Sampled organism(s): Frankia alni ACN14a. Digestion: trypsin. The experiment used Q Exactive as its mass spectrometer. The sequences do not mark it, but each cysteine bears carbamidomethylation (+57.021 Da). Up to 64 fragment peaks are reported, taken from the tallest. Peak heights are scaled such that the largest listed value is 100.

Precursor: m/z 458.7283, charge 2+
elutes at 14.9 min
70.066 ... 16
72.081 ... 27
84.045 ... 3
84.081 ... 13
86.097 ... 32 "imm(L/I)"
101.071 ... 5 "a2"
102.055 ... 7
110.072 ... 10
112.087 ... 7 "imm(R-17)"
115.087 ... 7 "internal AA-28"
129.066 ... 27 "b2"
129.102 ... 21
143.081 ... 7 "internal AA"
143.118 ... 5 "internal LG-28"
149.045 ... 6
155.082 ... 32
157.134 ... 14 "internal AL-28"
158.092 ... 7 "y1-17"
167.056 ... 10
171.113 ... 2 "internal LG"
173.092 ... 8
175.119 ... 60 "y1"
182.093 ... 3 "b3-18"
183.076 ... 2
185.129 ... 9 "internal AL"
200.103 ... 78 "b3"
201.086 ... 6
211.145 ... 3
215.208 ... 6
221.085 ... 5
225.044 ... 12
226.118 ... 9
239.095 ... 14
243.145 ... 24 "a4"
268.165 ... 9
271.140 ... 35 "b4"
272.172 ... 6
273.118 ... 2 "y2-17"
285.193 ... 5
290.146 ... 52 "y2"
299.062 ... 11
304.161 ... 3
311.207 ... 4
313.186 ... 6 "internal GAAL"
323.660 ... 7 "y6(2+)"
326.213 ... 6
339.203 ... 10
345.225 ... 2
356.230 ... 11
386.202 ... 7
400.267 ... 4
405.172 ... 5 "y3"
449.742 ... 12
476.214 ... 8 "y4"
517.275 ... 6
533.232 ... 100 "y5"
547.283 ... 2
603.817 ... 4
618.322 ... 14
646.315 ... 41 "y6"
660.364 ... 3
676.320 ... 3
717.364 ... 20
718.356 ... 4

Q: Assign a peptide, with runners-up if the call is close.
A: AGAALGADDR
Probability: 0.99

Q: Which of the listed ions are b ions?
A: b2, b3 and b4.